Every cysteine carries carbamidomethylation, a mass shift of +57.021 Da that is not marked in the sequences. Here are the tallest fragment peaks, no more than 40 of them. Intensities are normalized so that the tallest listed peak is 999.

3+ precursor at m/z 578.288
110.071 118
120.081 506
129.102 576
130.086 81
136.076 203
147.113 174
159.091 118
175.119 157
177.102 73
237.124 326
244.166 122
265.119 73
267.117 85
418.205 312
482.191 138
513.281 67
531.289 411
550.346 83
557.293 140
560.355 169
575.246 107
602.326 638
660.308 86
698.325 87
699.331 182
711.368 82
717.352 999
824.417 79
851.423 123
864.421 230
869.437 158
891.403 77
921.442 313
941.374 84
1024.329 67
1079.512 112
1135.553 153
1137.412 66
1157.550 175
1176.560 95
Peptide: VKEEAPGTGFDALNER, 95%
Modifications: none | Chemical formula: C74H117N21O27 | Backbone bonds with an ion: 10 of 15 | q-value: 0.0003 | Residues whose order the peaks leave open: V1-A5, N14-E15
Fragment matches:
110.071 118 ?
120.081 506 imm(F)
129.102 576 ?
130.086 81 ?
136.076 203 ?
147.113 174 ?
159.091 118 ?
175.119 157 y1
177.102 73 ?
237.124 326 ?
244.166 122 ?
265.119 73 ?
267.117 85 ?
418.205 312 y3
482.191 138 ?
513.281 67 y4-H2O
531.289 411 y4
550.346 83 ?
557.293 140 b5
560.355 169 ?
575.246 107 internal-PGTGFD
602.326 638 y5
660.308 86 ?
698.325 87 ?
699.331 182 ?
711.368 82 b7
717.352 999 y6
824.417 79 ?
851.423 123 b9-H2O
864.421 230 y7
869.437 158 b9
891.403 77 ?
921.442 313 y8
941.374 84 ?
1024.329 67 ?
1079.512 112 y10
1135.553 153 ?
1137.412 66 ?
1157.550 175 ?
1176.560 95 y11

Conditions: Digestion of the proteins employed trypsin. Recorded on Orbitrap Exploris 480.